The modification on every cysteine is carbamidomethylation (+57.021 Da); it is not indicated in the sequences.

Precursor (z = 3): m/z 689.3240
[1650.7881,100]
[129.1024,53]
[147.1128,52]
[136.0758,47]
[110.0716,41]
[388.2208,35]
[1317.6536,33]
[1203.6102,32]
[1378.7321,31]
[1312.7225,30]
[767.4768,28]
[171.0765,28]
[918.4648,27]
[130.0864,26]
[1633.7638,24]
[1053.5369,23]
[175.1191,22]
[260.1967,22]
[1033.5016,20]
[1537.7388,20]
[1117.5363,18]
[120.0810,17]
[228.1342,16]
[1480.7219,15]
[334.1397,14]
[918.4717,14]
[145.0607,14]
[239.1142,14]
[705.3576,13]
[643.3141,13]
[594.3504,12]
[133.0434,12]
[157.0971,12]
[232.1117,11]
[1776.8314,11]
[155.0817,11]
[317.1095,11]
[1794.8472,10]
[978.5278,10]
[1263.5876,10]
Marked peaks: 147.1128 is y1 | 388.2208 is y4 | 705.3576 is y7 | 918.4717 is y9 | 1033.5016 is y10 | 1203.6102 is y12 | 1317.6536 is y13 | 1480.7219 is y14 | 1537.7388 is y15 | 1650.7881 is y16 | 1794.8472 is y18 | 129.1024 is y1-H2O | 130.0864 is y1-NH3 | 1633.7638 is y16-NH3 | 1776.8314 is y18-H2O | 145.0607 is a2 | 157.0971 is internal VG | 171.0765 is internal P[+15.9949]G | 334.1397 is internal P[+15.9949]GY | 120.0810 is Imm-F | 136.0758 is Imm-Y
Peptide call: GDVGSP[+15.9949]GYNGLDGRP[+15.9949]GFP[+15.9949]GAK (0.75)

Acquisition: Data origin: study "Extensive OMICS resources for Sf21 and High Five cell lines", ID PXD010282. Organisms in this study: Spodoptera frugiperda and Trichoplusia ni. The sample: strain: Sf21; material: cells; extract: tryptic peptides, high pH reversed-phase prefractionated; method: MaxQuant Andromeda peak list, HCD FTMS. Digestion was done with trypsin. Fragments with a clear isotope pattern were recalculated as singly charged ions.